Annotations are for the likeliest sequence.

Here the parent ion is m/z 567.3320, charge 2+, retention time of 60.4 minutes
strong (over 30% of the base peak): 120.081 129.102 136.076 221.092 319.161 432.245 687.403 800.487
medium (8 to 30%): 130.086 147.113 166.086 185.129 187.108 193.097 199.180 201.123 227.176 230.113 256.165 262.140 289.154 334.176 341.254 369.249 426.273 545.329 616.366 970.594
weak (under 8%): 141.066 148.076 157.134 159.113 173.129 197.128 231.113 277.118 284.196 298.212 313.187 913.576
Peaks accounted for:
  147.113 y1 +K
  262.140 y2 +D
  319.161 y3 +G
  432.245 y4 +L
  545.329 y5 +I
  616.366 y6 +A
  687.403 y7 +A
  800.487 y8 +L
  913.576 y9 +L
  970.594 y10 +G
  221.092 b2 +YG
  334.176 b3 +L
  129.102 y1-18
  130.086 y1-17
  193.097 a2
  157.134 internal LA-28
  185.129 internal LA
  199.180 internal LL-28
  227.176 internal LL
  256.165 internal LAA
  284.196 internal GLL
  298.212 internal LLA
  369.249 internal LLAA
  136.076 immonium Y
Assignment: YGLLAAILGDK - almost certain, 99%
PTMs: none
Elemental formula: C53H88N12O15
Matched intensity: 78%
Bonds covered: 10 of 10
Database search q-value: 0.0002
Protein match: NADH dehydrogenase [ubiquinone] 1 alpha subcomplex subunit 10, mitochondrial (Ndufa10, Q99LC3)

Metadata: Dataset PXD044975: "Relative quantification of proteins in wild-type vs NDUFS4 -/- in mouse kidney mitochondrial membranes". The analysed material came from Mus musculus. Experimental condition: material: kidney mitochondrial membranes; genotype: Ndufs4 knockout (-/-); health: Leigh syndrome model; time: age 4-5 weeks. The protease here was trypsin. Recorded with HCD fragmentation (instrument: Q Exactive HF).